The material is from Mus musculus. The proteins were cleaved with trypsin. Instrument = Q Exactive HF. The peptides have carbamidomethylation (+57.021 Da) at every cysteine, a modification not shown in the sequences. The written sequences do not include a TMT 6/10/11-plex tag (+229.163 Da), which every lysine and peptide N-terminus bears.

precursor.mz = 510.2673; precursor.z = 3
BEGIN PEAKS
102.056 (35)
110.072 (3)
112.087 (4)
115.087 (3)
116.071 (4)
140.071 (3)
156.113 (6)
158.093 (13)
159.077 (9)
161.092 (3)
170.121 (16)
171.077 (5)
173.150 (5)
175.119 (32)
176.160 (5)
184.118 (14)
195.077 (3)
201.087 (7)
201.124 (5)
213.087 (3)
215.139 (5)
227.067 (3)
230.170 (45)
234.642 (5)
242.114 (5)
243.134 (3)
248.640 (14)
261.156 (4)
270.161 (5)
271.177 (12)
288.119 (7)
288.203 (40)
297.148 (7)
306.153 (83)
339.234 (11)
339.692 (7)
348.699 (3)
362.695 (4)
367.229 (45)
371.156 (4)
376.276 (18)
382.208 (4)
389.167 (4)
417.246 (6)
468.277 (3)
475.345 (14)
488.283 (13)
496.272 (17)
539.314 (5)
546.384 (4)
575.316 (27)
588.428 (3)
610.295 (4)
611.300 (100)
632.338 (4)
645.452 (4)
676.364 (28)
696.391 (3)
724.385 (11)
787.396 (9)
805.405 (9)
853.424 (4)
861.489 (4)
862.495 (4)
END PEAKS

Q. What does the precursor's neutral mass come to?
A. M = (m/z − 1.00728) × 3 = 1527.780 Da.

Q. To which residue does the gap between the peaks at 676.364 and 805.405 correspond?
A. For a gap of 129.041, the match is glutamate (E), with residue mass 129.043.

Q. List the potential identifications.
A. HEDLETSAELR, 99%

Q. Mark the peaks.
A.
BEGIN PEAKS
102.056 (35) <imm E>
110.072 (3) <imm H>
112.087 (4) <imm R-NH3>
115.087 (3) <n/a>
116.071 (4) <n/a>
140.071 (3) <n/a>
156.113 (6) <n/a>
158.093 (13) <y1-NH3>
159.077 (9) <internal SA>
161.092 (3) <n/a>
170.121 (16) <n/a>
171.077 (5) <n/a>
173.150 (5) <n/a>
175.119 (32) <y1>
176.160 (5) <n/a>
184.118 (14) <b1++>
195.077 (3) <n/a>
201.087 (7) <internal AE>
201.124 (5) <n/a>
213.087 (3) <n/a>
215.139 (5) <internal LE-CO>
227.067 (3) <n/a>
230.170 (45) <tag ion>
234.642 (5) <n/a>
242.114 (5) <n/a>
243.134 (3) <internal LE>
248.640 (14) <b2++>
261.156 (4) <n/a>
270.161 (5) <n/a>
271.177 (12) <y2-NH3>
288.119 (7) <internal SAE>
288.203 (40) <y2>
297.148 (7) <b3-H2O++>
306.153 (83) <b3++>
339.234 (11) <a1>
339.692 (7) <n/a>
348.699 (3) <n/a>
362.695 (4) <b4++>
367.229 (45) <b1>
371.156 (4) <n/a>
376.276 (18) <n/a>
382.208 (4) <n/a>
389.167 (4) <internal ETSA>
417.246 (6) <y3>
468.277 (3) <a2>
475.345 (14) <n/a>
488.283 (13) <y4>
496.272 (17) <b2>
539.314 (5) <n/a>
546.384 (4) <n/a>
575.316 (27) <y5>
588.428 (3) <n/a>
610.295 (4) <n/a>
611.300 (100) <b3>
632.338 (4) <n/a>
645.452 (4) <n/a>
676.364 (28) <y6>
696.391 (3) <a4>
724.385 (11) <b4>
787.396 (9) <y7-H2O>
805.405 (9) <y7>
853.424 (4) <b5>
861.489 (4) <n/a>
862.495 (4) <n/a>
END PEAKS

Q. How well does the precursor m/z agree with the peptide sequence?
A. Computed m/z 510.2650, giving +4.5 ppm error.

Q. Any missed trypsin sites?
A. Missed sites: 0.

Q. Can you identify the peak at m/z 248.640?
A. For m/z 248.640, the assignment is b2++: the first 2 residues (HE), charge 2+.

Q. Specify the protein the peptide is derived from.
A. Titin (Ttn, A2ASS6), residues 9706 to 9716.